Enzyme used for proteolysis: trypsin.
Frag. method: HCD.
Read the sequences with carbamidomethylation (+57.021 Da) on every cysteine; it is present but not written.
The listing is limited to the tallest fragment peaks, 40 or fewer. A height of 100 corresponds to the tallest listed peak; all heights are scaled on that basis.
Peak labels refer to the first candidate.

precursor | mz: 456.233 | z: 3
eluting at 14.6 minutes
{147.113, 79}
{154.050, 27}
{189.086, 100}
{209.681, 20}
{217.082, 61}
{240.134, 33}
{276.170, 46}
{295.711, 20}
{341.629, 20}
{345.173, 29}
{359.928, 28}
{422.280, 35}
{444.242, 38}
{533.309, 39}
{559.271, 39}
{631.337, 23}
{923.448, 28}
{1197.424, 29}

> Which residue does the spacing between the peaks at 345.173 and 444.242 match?
The peaks are 99.069 apart, matching valine (V) with residue mass 99.068.

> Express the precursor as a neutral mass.
Taking the proton mass 1.00728 off the m/z and then multiplying by 3 gives 1365.677 Da.

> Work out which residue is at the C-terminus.
Lysine, i.e. K.

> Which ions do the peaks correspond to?
147.113 is y1, 189.086 is a2, 217.082 is b2, 276.170 is int FK, 345.173 is b3, 422.280 is y3, 444.242 is b4, 533.309 is y4-NH3, 559.271 is b5, 631.337 is y10-H2O^2+, 923.448 is y7

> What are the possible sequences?
SEKVDEEQFKK
Match confidence: firm, 99%

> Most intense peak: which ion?
m/z 189.086 represents a2, namely the first 2 residues (SE), charge 1+, minus CO.

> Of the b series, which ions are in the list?
b2, b3, b4 and b5.